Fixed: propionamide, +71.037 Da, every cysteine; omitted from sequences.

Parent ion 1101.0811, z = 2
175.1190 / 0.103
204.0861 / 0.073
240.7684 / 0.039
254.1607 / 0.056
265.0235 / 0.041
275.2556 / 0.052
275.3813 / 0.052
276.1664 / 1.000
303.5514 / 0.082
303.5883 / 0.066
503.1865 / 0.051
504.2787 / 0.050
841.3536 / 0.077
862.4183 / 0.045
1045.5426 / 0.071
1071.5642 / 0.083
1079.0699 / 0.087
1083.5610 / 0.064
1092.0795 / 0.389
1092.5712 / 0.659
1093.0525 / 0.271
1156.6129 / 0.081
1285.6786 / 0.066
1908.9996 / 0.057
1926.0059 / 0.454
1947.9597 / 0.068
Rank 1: RPFTQNLGLEELGIELDTR
Confidence: good, 90%
PTMs: none
Chemical formula: C96H157N27O32
Error: -0.5 ppm
Cleavages seen: 5 of 18
Species: Bos taurus
Order not shown by the fragments: R1-P2, F3-E10, E11-E15, L16-D17
Fragment assignments: 276.1664 -> y2, 1092.5712 -> precursor-NH3++, 1926.0059 -> b17, 1092.0795 -> precursor-H2O++, 175.1190 -> y1, 1156.6129 -> b10, 1045.5426 -> y9, 254.1607 -> b2, 504.2787 -> y4

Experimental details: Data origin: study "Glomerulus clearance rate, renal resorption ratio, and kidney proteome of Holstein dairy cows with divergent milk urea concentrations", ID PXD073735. The sample originates from Bos taurus. Recorded for this sample: strain: German Holstein; material: kidney cortex and medulla; medium: total mixed ration, 15% crude protein. Protein cleavage by trypsin. The mass spectrometer was Q Exactive HF.